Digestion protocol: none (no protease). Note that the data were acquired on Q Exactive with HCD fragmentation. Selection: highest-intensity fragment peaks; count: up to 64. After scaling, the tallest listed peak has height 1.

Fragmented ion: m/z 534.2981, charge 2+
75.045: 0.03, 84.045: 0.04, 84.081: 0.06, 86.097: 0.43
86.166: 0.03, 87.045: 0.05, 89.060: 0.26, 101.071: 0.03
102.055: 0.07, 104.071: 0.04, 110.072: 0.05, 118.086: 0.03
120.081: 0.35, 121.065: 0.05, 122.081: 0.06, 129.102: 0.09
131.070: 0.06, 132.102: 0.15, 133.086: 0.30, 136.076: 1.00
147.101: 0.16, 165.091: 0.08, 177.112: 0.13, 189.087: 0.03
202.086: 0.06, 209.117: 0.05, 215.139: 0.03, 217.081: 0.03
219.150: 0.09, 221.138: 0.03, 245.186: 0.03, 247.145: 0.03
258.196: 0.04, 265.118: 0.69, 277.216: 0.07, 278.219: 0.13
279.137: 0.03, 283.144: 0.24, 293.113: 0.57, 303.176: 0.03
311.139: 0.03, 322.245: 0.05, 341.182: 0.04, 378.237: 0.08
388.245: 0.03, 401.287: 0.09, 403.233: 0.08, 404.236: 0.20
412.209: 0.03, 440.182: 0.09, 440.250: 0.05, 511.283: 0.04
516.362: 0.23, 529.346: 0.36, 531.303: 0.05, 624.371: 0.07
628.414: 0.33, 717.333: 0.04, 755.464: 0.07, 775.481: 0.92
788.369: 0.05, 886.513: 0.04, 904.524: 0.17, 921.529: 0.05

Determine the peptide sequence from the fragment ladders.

The neutral mass of the precursor (m/z 534.2981, 2+) is 1066.582 Da.

Here is the y series, read from the C-terminus and starting from water plus a proton (19.018):
y1 132.102: +113.084 = L/I
y2 245.186: +113.084 = L/I
y3 401.287: +156.101 = R
y4 529.346: +128.059 = Q
y5 628.414: +99.068 = V
y6 775.481: +147.067 = F
y7 904.524: +129.043 = E
Between the last y ion and the whole peptide (MH+): 163.06 = Y

b series, read from the N-terminus, starting from a proton (1.007):
b2 293.113: +292.106 = a gap, perhaps E + Y
b3 440.182: +147.069 = F

The spectrum matches YEFVQRLL, whose calculated mass is 1066.581 Da. The mass differences alone cannot distinguish L from I.

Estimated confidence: firm, 99%
What each peak is: immonium Y (136.076) | y6 (775.481) | a2 (265.118) | b2 (293.113) | immonium L/I (86.097) | y4 (529.346) | immonium F (120.081) | y5 (628.414) | y7 (904.524) | y1 (132.102) | b3 (440.182) | internal FV-CO (219.150) | y3 (401.287) | immonium E (102.055) | internal FVQR (531.303) | immonium E-H2O (84.045) | y7-H2O (886.513) | internal FV (247.145) | y2 (245.186) | immonium Q (101.071) | b6^2 (412.209) | y6^2 (388.245)